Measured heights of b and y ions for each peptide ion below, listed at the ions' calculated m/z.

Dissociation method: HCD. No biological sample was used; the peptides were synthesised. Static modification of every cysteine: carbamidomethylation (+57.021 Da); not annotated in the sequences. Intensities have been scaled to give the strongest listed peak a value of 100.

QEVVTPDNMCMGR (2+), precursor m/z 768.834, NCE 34
175.119:37 <y1>
232.140:4 <y2>
258.108:33 <b2>
357.177:29 <b3>
490.691:8 <y8++>
523.212:5 <y4>
654.252:5 <y5>
768.295:17 <y6>
883.322:7 <y7>
980.375:100 <y8>
1081.422:60 <y9>
1180.491:43 <y10>
1279.559:33 <y11>

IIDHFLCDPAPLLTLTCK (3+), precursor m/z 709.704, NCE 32
147.113:7 <y1>
227.175:5 <b2>
307.143:19 <y2>
408.191:27 <y3>
450.226:2 <b7++>
473.276:52 <y8++>
479.261:11 <b4>
507.739:22 <b8++>
521.275:17 <y4>
556.266:5 <b9++>
591.784:3 <b10++>
622.323:44 <y5>
626.330:30 <b5>
640.311:2 <b11++>
694.849:1 <y12++>
735.407:60 <y6>
739.414:23 <b6>
848.491:23 <y7>
860.461:5 <b15++>
899.444:10 <b7>
945.544:100 <y8>
1014.471:84 <b8>
1111.524:4 <b9>
1113.634:5 <y10>
1182.561:33 <b10>
1392.698:1 <b12>

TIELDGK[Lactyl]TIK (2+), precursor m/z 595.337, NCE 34
147.113:15 <y1>
215.139:49 <b2>
260.197:11 <y2>
344.182:13 <b3>
361.245:18 <y3>
561.361:6 <y4>
618.382:38 <y5>
733.409:30 <y6>
846.493:36 <y7>
975.536:100 <y8>
1088.620:4 <y9>